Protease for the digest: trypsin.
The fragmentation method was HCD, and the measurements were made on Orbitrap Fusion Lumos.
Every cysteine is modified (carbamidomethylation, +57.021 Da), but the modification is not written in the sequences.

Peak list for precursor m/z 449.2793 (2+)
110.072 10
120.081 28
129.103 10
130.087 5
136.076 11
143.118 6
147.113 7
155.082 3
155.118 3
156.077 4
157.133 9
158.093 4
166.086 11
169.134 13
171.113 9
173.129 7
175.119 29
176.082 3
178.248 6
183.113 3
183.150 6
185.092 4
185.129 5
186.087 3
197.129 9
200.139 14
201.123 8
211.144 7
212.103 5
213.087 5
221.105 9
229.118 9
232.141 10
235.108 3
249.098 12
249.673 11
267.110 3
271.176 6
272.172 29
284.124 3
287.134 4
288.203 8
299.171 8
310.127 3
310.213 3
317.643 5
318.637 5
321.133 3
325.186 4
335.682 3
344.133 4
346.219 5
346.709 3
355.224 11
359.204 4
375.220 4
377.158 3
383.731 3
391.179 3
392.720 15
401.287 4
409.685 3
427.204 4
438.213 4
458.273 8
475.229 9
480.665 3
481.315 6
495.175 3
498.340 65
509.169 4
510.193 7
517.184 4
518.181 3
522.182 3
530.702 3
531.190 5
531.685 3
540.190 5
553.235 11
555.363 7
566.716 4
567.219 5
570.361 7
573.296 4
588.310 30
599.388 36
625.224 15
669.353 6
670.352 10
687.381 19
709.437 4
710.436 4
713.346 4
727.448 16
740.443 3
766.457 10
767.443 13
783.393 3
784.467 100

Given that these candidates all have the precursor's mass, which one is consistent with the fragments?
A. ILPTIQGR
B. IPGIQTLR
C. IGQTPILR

IGQTPILR, option C.

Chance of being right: 99%
Assignments:
- 175.119: y(1)
- 288.203: y(2)
- 401.287: y(3)
- 498.340: y(4)
- 249.673: y(4)^2
- 599.388: y(5)
- 727.448: y(6)
- 784.467: y(7)
- 171.113: b(2)
- 299.171: b(3)
- 158.093: y(1)-NH3
- 481.315: y(4)-NH3
- 709.437: y(6)-H2O
- 355.224: y(6)-H2O^2
- 766.457: y(7)-H2O
- 767.443: y(7)-NH3
- 383.731: y(7)-H2O^2
- 143.118: a(2)
- 271.176: a(3)
- 287.134: GQT internal